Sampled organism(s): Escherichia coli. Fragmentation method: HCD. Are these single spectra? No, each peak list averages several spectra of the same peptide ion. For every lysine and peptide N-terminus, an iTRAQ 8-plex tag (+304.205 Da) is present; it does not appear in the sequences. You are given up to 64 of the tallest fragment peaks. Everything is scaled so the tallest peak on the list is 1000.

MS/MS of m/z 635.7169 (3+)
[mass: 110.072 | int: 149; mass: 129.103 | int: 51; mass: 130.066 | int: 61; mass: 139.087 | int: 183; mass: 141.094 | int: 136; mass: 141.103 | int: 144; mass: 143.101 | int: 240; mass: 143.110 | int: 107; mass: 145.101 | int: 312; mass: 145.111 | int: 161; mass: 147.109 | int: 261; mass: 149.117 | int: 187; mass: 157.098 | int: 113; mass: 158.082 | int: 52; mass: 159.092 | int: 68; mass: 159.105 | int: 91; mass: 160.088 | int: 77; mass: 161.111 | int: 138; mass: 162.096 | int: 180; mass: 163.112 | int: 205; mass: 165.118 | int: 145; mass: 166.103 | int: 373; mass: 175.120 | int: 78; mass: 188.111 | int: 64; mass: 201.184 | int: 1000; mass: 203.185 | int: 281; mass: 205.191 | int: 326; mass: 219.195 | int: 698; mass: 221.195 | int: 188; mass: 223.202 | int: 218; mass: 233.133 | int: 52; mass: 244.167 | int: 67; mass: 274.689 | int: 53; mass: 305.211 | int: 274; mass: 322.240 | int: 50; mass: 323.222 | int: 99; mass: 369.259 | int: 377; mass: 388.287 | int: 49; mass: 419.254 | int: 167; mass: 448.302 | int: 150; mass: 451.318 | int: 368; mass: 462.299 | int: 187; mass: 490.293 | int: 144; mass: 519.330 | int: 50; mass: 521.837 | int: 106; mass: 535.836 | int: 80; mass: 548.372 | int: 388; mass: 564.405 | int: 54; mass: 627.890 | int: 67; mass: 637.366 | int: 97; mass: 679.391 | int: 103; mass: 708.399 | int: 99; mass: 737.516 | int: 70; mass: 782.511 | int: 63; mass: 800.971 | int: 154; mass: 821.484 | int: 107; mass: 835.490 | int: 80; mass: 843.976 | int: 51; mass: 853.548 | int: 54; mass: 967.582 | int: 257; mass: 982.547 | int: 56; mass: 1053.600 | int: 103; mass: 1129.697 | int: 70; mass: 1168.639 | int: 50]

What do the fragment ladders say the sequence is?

The precursor is at m/z 635.7169, its charge is 3+, and its neutral mass is 1904.129 Da.

The y-ion series, read from the C-terminus, with a start of 19.018 (water plus a proton):
y1 451.318: +432.300 = K(+304.21)
y2 548.372: +97.054 = P
y? 835.490: +287.118 = possibly T + W
y? 982.547: +147.057 = F
y? 1168.639: +186.092 = W
The gap from the last y ion to the whole peptide (MH+) is 736.50, which corresponds to K(+304.21) with the terminal +304.21

That gives KWF<gap 287.118>PK; these steps do not settle the rest.

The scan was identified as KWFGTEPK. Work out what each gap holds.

- GTE: calculated 287.112, observed 287.118
Peptide mass: 1904.129 Da (calculated).

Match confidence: very high
Peak labels: 548.372 -> y2+; 369.259 -> b1++; 451.318 -> y1+; 305.211 -> whole tag; 462.299 -> b2++; 679.391 -> b6++; 835.490 -> y5+; 535.836 -> b3++; 737.516 -> b1+; 159.092 -> W immonium; 982.547 -> y6+; 274.689 -> y2++; 1168.639 -> y7+